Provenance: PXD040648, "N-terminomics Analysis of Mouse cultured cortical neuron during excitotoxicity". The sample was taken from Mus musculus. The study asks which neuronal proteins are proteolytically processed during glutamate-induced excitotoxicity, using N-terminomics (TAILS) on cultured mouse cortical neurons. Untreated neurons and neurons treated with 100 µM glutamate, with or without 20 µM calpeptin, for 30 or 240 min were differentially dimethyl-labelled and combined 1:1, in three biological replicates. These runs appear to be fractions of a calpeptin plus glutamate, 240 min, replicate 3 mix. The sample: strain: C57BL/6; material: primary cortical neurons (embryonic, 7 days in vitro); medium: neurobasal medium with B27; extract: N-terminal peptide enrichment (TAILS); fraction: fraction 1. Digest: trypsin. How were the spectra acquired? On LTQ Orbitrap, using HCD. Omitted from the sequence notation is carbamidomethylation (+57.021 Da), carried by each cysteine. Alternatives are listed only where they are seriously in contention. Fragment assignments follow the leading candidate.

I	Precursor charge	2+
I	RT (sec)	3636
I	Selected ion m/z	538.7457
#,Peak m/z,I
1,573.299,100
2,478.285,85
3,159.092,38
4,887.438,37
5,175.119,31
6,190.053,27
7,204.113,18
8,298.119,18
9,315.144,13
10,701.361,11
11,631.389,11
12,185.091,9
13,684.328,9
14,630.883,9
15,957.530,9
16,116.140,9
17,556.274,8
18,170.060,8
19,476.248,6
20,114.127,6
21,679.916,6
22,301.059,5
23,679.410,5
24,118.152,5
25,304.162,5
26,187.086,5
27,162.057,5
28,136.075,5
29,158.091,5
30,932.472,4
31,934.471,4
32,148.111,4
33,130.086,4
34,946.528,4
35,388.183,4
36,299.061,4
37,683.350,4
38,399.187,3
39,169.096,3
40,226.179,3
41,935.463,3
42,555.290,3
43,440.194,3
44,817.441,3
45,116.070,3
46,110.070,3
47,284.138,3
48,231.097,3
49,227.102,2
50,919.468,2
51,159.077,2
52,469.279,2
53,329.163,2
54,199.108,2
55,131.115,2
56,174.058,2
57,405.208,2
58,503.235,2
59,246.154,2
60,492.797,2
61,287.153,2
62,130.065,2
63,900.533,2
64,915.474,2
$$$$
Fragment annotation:
| m/z | ion |
|---|---|
| 175.119 | y1 +R |
| 304.162 | y2 +E |
| 405.208 | y3 +T |
| 476.248 | y4 +A |
| 573.299 | y5 +P |
| 287.153 | y5++ |
| 701.361 | y6 +Q |
| 887.438 | y7 +W |
| 190.053 | b1 +(ac)-M(ox) |
| 158.091 | y1-NH3 |
| 388.183 | y3-NH3 |
| 555.290 | y5-H2O |
| 556.274 | y5-NH3 |
| 683.350 | y6-H2O |
| 684.328 | y6-NH3 |
| 440.194 | b3-CH4SO |
| 162.057 | a1 |
| 169.096 | internal PA |
| 231.097 | internal TE |
| 315.144 | internal WQ |
| 399.187 | internal PATE |
| 159.092 | Imm-W |
ID: (ac)-M(ox)WQPATER 99%
Modified residues: acetylation on the N-terminus and oxidation on M1
Formula: C46H69N13O15S
Cleavages seen: 7 of 7
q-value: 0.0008
Source protein: PTB-containing, cubilin and LRP1-interacting protein (Pid1, Q3UBG2)
Residues: 1-8
Taxon: Mus musculus
Precursor neutral mass: 1075.477 Da
Order not fixed by the main ion series: none